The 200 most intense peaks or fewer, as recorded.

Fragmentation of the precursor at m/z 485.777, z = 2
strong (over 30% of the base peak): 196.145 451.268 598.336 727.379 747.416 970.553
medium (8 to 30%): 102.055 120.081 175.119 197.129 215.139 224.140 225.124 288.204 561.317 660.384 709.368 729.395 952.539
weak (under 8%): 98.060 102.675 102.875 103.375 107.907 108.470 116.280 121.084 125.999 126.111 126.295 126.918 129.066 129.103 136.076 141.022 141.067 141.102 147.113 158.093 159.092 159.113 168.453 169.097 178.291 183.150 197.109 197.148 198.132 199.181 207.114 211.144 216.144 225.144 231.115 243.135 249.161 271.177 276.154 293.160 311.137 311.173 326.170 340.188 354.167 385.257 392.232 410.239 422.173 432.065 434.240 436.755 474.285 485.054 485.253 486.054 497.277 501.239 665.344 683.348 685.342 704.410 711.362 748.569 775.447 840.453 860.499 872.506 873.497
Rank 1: no reliable match
Precursor neutral mass: 969.539 Da

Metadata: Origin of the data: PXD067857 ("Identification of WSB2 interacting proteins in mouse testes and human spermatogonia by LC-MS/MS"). Species in the dataset: Homo sapiens and Mus musculus. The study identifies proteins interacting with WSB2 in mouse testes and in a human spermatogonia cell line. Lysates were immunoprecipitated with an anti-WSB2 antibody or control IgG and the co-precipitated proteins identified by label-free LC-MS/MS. Sample conditions: material: spermatogonia cell line lysate; treatment: anti-WSB2 pull-down. Digestion of the proteins employed trypsin. Run on Orbitrap Fusion Lumos. Fragments with a clear isotope pattern were recalculated as singly charged ions.